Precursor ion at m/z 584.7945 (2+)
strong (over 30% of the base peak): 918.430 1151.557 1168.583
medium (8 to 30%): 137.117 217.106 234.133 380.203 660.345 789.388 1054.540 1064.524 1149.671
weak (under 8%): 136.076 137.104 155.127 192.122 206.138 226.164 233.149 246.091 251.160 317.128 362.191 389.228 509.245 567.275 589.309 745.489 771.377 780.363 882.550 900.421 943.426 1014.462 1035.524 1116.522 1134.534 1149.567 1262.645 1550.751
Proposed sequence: NK(+8.01)EEAAEYAK(+8.01) (0.99)
Mods: a heavy SILAC label on K2 and a heavy SILAC label on K10 | Molecular formula: C37[13C]12H77N9[15N]4O19 | Matched intensity: 71% | Cleavages seen: 8 of 9 | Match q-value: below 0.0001 | Source protein: Small ribosomal subunit protein eS6 (RPS6, P62753) | Residues: 202-211 | Organism: Homo sapiens | Order taken from the database: A6-E7
Assigned peaks: y1+ 155.13, y2+ 226.16, y3+ 389.23, y5+ 589.31, y6+ 660.35, y7+ 789.39, y8+ 918.43, y9+ 1054.54, b2+ 251.16, b3+ 380.20, b4+ 509.25, b7+ 780.36, b8+ 943.43, b9+ 1014.46, y1-H2O+ 137.12, y7-H2O+ 771.38, y8-H2O+ 900.42, b2-H2O+ 233.15, b2-NH3+ 234.13, b3-H2O+ 362.19, p+ 1168.58, imm Y 136.08

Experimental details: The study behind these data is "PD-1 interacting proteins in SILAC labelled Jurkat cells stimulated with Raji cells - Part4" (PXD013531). The sample is from Homo sapiens. Sample details: strain: Jurkat T cells with heavy-labelled Raji B cells; material: PD-1-OST affinity-purified complexes from cell lysate; extract: Strep-Tactin affinity purification. The sample was digested using trypsin. Acquisition instrument: Orbitrap Fusion Lumos. Charge deconvolution was applied to those fragments whose charge was readable.